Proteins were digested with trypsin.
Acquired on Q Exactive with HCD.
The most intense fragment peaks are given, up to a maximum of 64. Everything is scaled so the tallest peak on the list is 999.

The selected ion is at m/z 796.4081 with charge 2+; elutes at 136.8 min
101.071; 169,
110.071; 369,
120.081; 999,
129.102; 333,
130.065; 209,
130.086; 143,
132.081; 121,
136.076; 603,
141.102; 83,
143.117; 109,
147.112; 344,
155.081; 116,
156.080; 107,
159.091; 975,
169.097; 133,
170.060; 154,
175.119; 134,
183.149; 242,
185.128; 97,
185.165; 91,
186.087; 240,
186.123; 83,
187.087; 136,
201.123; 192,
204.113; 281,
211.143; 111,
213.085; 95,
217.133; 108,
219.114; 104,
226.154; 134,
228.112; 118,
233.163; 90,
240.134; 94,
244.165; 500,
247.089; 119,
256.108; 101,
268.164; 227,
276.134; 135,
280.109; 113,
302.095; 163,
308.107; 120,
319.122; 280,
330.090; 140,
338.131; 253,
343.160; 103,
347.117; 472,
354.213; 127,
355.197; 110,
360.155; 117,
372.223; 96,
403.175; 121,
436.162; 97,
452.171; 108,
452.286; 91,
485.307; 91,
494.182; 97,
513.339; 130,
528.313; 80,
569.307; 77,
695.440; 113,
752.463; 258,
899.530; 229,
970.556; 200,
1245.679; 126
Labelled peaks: 147.11 y1+ +K, 244.17 y2+ +P, 372.22 y3+ +Q, 485.31 y4+ +L, 695.44 y6+ +PI, 752.46 y7+ +G, 899.53 y8+ +F, 970.56 y9+ +A, 1245.68 y11+ +FQ, 347.12 b2+ +WC[Carbamidomethyl], 494.18 b3+ +F, 129.10 y1-H2O+, 130.09 y1-NH3+, 226.15 y2-H2O+, 354.21 y3-H2O+, 355.20 y3-NH3+, 319.12 a2+, 155.08 GP internal, 183.15 PI-CO internal, 211.14 PI internal, 219.11 AF internal, 268.16 GPI internal, 276.13 FQ internal, 280.11 C[Carbamidomethyl]F-CO internal, 308.11 C[Carbamidomethyl]F internal, 436.16 C[Carbamidomethyl]FQ internal, 452.29 PILQ internal, 101.07 imm(Q), 120.08 imm(F), 159.09 imm(W)
Best match: WC[Carbamidomethyl]FQAFGPILQPK
Reliability: high
Modifications: carbamidomethylation on C2
Calculated monoisotopic mass: 1590.8017 Da
Mass error: -0.0 ppm
Matched intensity: 58%
From protein: Chitin synthase (DASC09_059000, A0AAV5QV39)
Position in protein: 426-438
Residues the ladder does not order: W1-C2, P8-I9